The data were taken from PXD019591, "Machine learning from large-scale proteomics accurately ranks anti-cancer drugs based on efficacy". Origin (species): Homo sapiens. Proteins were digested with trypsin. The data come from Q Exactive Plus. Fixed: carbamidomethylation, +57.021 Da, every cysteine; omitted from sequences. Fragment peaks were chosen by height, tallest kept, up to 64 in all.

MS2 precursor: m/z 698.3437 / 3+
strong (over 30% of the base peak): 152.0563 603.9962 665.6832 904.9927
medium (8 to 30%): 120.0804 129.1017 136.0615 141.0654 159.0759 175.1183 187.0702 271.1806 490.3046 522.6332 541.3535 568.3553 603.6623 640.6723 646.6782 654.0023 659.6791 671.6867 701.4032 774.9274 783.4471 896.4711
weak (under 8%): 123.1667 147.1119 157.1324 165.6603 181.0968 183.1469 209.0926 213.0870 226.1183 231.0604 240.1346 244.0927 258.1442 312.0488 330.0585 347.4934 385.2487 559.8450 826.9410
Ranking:
  GEGGEFS[Phospho]VDRPIIDRPIR, probability 90%
PTMs: phosphorylation on S7
Monoisotopic mass: 2092.0103 Da
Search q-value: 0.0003
From protein: SERPINE1 mRNA-binding protein 1 (SERBP1, Q8NC51)
Protein positions: 146-163
Organism: Homo sapiens
Stretches of unproven order: G1-E2, G4-D9, P11-D14, P16-I17
Peak identities: imm(F) at 120.0804; a2 at 159.0759; y1 at 175.1183; b2 at 187.0702; b3 at 244.0927; y4^2 at 271.1806; y3 at 385.2487; y8^2 at 490.3046; y4 at 541.3535; y9-NH3^2 at 559.8450; y9^2 at 568.3553; p-H3PO4^3 at 665.6832; y13-H3PO4^2 at 783.4471; y16-H3PO4^2 at 904.9927